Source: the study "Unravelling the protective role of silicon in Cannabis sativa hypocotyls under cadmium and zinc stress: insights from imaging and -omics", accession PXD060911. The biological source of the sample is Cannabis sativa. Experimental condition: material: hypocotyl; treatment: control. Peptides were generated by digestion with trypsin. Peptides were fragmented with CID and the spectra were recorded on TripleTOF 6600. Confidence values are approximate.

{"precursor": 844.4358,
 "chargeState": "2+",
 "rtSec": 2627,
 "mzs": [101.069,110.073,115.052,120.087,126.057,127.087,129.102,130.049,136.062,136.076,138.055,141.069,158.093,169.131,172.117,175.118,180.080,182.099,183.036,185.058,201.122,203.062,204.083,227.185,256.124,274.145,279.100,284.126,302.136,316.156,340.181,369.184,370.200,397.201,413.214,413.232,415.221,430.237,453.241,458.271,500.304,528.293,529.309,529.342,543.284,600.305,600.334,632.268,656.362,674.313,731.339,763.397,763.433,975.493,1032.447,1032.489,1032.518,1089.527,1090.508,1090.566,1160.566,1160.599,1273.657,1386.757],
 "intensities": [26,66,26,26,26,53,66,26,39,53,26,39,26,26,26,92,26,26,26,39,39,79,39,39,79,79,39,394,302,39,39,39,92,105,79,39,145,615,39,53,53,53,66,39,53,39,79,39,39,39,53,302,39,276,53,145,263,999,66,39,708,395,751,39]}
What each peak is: int(GG) at 115.052, imm Y at 136.076, y_1-NH3 at 158.093, y_1 at 175.118, b_2-H2O at 185.058, a_3 at 274.145, int(DY) at 279.100, b_3-H2O at 284.126, b_3 at 302.136, y_3-NH3 at 316.156, b_4-H2O at 397.201, y_4-NH3 at 413.214, b_4 at 415.221, y_4 at 430.237, b_5 at 528.293, y_5 at 529.309, b_7 at 656.362, y_7 at 763.397, y_9 at 975.493, y_10 at 1032.518, y_11 at 1089.527, y_12 at 1160.566, y_13 at 1273.657, y_14 at 1386.757
Sequence: DSVILAGGPDYAVPTGR
Confidence: high, 99%
Could also be: -
Modifications: none
Calculated mass: 1686.8577 Da
Mass error: -0.4 ppm
Intensity explained: 71%
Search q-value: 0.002
Neutral mass: 1686.857 Da
Residues whose order the peaks leave open: D1-V3, P9-D10, Y11-A12, P14-G16